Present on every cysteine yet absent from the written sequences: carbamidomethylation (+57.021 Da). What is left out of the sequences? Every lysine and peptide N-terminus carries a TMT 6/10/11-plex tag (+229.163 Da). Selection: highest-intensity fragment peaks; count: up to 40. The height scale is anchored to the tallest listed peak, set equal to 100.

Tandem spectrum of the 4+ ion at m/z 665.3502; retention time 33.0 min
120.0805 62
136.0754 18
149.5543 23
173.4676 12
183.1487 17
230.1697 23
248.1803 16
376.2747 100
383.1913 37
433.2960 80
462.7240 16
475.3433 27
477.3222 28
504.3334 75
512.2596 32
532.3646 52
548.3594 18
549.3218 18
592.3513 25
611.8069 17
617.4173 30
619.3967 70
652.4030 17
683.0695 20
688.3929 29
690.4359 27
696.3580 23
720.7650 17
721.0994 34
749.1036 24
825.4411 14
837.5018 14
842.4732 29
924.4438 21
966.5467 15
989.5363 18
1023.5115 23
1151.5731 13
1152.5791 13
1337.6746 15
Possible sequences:
  VYGM[+15.9949]NNVQAEELVEFASGVK - near certain, 99%
Modified residues: oxidation on M4 | Precursor mass error: -2.2 ppm | Share of listed intensity explained: 45% | Bonds covered: 12 of 19 | From protein: ATP synthase subunit alpha (CTHT_0073120, G0SHR7) | Protein positions: 82-101 | Species: Chaetomium thermophilum
Peak annotations: [(120.0805, "imm(F)"), (136.0754, "imm(Y)"), (230.1697, "intact tag"), (376.2747, "y1"), (475.3433, "y2"), (532.3646, "y3"), (549.3218, "b3"), (619.3967, "y4"), (690.4359, "y5"), (696.3580, "b4"), (837.5018, "y6"), (924.4438, "b6"), (966.5467, "y7"), (1023.5115, "b7"), (1151.5731, "b8"), (1152.5791, "b8 iso1")]

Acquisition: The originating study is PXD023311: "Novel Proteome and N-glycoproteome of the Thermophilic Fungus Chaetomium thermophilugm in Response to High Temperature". The sample was obtained from Thermochaetoides thermophila. Conditions of this sample: strain: CGMCC 3.17990; material: mycelium; medium: CCM medium; time: 3 days growth; temperature: 30, 50 and 55 °C mixed in one TMT set; fraction: 18. Proteins were cut into peptides with trypsin. The measurements used Q Exactive Plus as the mass spectrometer and HCD for fragmentation.